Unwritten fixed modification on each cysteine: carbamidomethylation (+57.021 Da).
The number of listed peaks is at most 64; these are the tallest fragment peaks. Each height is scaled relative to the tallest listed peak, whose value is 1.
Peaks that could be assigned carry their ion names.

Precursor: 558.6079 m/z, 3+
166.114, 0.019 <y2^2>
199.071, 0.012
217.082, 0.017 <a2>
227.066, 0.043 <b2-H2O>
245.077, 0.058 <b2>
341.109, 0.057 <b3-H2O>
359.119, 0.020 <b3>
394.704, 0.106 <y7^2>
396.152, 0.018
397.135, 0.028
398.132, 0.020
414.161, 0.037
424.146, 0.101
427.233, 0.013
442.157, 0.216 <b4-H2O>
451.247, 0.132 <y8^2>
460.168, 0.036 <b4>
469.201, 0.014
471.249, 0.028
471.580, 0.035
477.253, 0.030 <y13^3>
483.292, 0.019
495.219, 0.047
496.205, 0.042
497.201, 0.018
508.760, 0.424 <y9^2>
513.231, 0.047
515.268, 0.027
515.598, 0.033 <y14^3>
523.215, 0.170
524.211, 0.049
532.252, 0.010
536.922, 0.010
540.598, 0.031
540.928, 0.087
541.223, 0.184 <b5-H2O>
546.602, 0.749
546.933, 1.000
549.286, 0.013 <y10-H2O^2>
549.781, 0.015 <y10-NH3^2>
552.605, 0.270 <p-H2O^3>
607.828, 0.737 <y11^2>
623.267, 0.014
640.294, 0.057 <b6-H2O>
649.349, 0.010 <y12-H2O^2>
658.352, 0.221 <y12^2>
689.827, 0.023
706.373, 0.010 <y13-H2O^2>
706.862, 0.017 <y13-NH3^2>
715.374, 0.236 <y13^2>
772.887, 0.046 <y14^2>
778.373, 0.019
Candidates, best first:
  EDNTVVDIGSSPERR (confident)
Modifications: none | Precursor mass error: +0.1 ppm | Matched intensity: 53% | Bond coverage: 8 of 14 | Precursor neutral mass: 1672.802 Da | Order not fixed by the main ion series: G9-E13

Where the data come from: The sample: run type: standard. Acquired with HCD fragmentation. Source: synthetic peptides.